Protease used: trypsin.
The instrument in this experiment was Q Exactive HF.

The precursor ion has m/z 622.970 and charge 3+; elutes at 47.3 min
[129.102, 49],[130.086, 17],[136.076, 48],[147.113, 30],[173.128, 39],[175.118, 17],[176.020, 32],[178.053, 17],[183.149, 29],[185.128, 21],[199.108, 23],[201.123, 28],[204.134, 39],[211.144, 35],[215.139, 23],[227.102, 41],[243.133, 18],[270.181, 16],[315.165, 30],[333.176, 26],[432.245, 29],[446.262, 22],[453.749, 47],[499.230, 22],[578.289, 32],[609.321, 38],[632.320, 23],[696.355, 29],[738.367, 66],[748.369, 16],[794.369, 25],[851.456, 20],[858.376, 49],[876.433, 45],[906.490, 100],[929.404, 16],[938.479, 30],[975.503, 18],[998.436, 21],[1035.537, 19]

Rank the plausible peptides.
M(+15.99)THISTGGGASLEYLEGK
Certainty: firm

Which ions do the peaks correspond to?
y6 738.367, y1-H2O 129.102, b9 858.376, imm. Y 136.076, y2 204.134, y5 609.321, y8 938.479, y1 147.113, y3-H2O 315.165, y3 333.176, y13-H2O^2 632.320, b4 499.230, y4 446.262, b11-H2O 998.436, y7 851.456, y1-NH3 130.086, b10 929.404

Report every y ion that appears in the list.
y1, y2, y3, y4, y5, y6, y7 and y8.

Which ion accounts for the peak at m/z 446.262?
The m/z 446.262 peak is y4, meaning the last 4 residues (LEGK), charge 1+.

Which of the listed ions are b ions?
b4, b9 and b10.